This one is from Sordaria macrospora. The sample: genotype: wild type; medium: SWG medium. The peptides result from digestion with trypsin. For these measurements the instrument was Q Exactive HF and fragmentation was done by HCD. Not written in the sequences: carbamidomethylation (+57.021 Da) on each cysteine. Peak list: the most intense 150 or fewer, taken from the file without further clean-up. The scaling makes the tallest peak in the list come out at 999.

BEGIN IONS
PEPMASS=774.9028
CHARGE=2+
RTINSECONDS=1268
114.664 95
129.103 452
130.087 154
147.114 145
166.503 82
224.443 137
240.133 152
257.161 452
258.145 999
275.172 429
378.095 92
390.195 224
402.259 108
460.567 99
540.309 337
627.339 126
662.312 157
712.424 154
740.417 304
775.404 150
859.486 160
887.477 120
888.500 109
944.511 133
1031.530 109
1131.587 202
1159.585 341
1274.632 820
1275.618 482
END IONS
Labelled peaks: y1 = 147.114; y2 = 275.172; y3 = 390.195; y6 = 662.312; b4 = 540.309; b5 = 627.339; b6 = 740.417; b7 = 887.477; b8 = 944.511; b9 = 1031.530; b10 = 1159.585; b11 = 1274.632; y1-18 = 129.103; y1-17 = 130.087; y2-18 = 257.161; y2-17 = 258.145; y11-18 = 1275.618; a6 = 712.424
Match: RVFHSLFGSQDQK
Confidence in the match: secure, 99%
Molecular formula: C69H105N21O20
Organism: Sordaria macrospora
Measured neutral mass: 1547.791 Da
Order not shown by the fragments: R1-H4